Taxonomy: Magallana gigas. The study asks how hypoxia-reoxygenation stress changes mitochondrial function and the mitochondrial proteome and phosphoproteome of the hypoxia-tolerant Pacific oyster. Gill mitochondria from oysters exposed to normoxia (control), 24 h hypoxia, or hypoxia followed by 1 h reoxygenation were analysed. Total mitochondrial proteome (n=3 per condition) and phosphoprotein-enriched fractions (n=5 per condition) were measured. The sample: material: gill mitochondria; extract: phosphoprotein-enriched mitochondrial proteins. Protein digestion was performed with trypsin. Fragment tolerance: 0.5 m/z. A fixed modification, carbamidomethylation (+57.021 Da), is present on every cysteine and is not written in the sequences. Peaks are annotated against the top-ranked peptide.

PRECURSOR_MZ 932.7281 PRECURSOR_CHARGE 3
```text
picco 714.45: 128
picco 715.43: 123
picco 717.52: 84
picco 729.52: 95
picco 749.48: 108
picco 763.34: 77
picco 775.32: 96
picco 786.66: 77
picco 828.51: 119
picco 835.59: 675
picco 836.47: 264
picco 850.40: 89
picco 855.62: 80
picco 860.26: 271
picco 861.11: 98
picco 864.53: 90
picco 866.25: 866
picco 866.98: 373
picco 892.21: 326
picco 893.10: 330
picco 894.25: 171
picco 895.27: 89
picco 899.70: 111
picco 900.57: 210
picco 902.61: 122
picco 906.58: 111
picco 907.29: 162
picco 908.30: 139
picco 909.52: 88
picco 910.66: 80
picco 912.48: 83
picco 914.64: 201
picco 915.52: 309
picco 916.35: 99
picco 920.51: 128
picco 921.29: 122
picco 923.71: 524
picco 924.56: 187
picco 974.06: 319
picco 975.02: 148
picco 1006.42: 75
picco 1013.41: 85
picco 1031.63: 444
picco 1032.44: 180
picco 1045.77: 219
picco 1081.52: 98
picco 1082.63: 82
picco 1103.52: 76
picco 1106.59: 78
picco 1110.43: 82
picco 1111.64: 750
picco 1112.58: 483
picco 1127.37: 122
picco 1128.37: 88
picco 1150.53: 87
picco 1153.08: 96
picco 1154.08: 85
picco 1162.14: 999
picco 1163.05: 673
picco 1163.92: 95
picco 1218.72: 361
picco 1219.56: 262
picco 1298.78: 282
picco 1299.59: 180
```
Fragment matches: 749.48 = y7 | 907.29 = y9 +SA | 1006.42 = y10 +V | 729.52 = y13++ +CQY | 786.66 = y14++ +D | 835.59 = y15++ +P | 892.21 = y16++ +N | 974.06 = y17++ +Y | 1031.63 = y18++ +D | 1111.64 = y19++ +C | 1162.14 = y20++ +T | 1218.72 = y21++ +L | 1298.78 = y22++ +C | 866.25 = y22+++ | 850.40 = b7 | 1013.41 = b8 +Y | 1127.37 = b9 +N | 1110.43 = b9-NH3 | 1128.37 = b9 M+1
Potential peptides:
- VTCLTCDYNPDCQYVSASFSHSGK - secure, 99%
Theoretical neutral mass: 2795.1626 Da | Error: -0.0 ppm | Matched intensity: 44% | Backbone bonds with an ion: 13 of 23 | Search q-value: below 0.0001 | Residues whose order the peaks leave open: V1-T2, C12-Y14, S16-A17, S18-K24